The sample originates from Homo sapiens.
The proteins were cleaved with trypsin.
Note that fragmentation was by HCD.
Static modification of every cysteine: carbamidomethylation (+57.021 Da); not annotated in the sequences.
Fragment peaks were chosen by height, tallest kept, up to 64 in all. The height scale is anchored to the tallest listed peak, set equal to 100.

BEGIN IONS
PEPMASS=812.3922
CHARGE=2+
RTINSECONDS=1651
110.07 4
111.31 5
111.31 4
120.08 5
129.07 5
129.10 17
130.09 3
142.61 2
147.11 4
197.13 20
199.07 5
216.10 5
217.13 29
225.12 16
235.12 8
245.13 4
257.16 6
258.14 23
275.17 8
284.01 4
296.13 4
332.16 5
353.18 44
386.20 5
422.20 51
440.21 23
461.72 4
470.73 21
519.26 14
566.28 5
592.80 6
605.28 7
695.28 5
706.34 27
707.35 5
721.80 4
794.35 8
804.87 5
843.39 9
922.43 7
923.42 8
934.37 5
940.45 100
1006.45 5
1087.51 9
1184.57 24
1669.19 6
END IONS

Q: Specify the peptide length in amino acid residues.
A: Number of residues: 14.

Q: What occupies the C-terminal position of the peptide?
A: K, lysine.

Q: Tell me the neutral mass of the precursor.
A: Result 1622.770 Da; calc: (m/z − 1.00728) × 2.

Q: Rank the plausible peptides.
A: (pyro)-QIQSPFPHTNSEQK
ID confidence: almost certain

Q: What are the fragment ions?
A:
ion	m/z
imm(H)	110.07
imm(F)	120.08
y1-H2O	129.10
y1-NH3	130.09
y1	147.11
a2	197.13
internal-QS	216.10
internal-PF-CO	217.13
b2	225.12
internal-PH	235.12
internal-PF	245.13
y2-H2O	257.16
y2-NH3	258.14
y2	275.17
internal-SPF	332.16
b3	353.18
y3-H2O	386.20
y7 2+	422.20
b4	440.21
y8-H2O 2+	461.72
y8 2+	470.73
b5-H2O	519.26
y10 2+	592.80
y5	605.28
y6	706.34
y7	843.39
y8-H2O	922.43
y8-NH3	923.42
y8	940.45
y9	1087.51
y10	1184.57

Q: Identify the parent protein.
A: Protein shisa-2 homolog (SHISA2, Q6UWI4), residues 275 to 288.